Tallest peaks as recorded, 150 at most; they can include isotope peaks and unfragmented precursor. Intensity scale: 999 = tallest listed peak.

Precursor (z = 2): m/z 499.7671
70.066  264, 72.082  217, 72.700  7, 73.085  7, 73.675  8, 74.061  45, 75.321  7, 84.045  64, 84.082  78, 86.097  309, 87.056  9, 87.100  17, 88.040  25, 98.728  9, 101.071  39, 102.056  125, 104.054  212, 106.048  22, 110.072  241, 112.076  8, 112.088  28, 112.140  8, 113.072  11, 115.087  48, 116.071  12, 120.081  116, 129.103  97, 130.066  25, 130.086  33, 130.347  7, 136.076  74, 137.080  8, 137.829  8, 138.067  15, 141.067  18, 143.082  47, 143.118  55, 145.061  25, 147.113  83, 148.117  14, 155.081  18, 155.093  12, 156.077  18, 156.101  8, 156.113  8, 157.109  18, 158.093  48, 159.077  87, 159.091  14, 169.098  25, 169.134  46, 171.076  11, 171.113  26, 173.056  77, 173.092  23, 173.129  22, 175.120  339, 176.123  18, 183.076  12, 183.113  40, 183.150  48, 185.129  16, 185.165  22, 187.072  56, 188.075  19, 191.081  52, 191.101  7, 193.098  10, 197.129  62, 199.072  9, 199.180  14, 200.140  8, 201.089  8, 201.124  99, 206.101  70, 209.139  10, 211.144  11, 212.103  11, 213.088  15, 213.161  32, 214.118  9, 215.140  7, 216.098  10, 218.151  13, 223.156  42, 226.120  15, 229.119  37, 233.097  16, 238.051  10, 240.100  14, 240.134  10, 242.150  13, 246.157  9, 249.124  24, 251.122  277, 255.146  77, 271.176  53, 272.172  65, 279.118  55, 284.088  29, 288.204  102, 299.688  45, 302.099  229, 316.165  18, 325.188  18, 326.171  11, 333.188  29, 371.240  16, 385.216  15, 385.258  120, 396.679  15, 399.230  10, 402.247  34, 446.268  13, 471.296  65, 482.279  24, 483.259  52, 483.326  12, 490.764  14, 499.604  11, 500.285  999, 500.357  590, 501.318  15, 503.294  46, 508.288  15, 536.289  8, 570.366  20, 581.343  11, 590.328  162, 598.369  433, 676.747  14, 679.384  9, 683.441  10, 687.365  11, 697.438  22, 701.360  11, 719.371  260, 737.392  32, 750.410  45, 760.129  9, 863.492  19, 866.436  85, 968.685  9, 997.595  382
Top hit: DGEVPVVGAR
Confidence in the match: near certain
Mods: none; Chemical formula: C42H71N13O15; Calculated mass: 997.5193 Da; Mass error: +0.4 ppm; Intensity explained: 24%; Cleavages seen: 6 of 9; Source protein: Preprotein translocase subunit SecA (SRIMR7_19080, A0ABY3Z1X5); Residues: 18-27; Protein's organism: Streptomyces rimosus
Identified fragments: y1 (175.120) | y2 (246.157) | y4 (402.247) | y6 (598.369) | y6^2+ (299.688) | y7 (697.438) | b2 (173.056) | b3 (302.099) | y1-18 (157.109) | y1-17 (158.093) | y6-17 (581.343) | b3-18 (284.088) | a1 (88.040) | a2 (145.061) | p-18^2+ (490.764) | int(EVP) (326.171) | immonium P (70.066) | immonium V (72.082) | immonium E-18 (84.045) | immonium E (102.056) | immonium R-17 (112.088) | immonium V M+1 (73.085) | y1 M+1 (176.123)

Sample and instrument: Biological source: Streptomyces rimosus subsp. rimosus. Sample details: material: cells. The enzyme used for digestion was trypsin. Source instrument: Q Exactive HF. These are deconvoluted peaks, so an ion of higher charge, the precursor included, can appear at its 1+ m/z.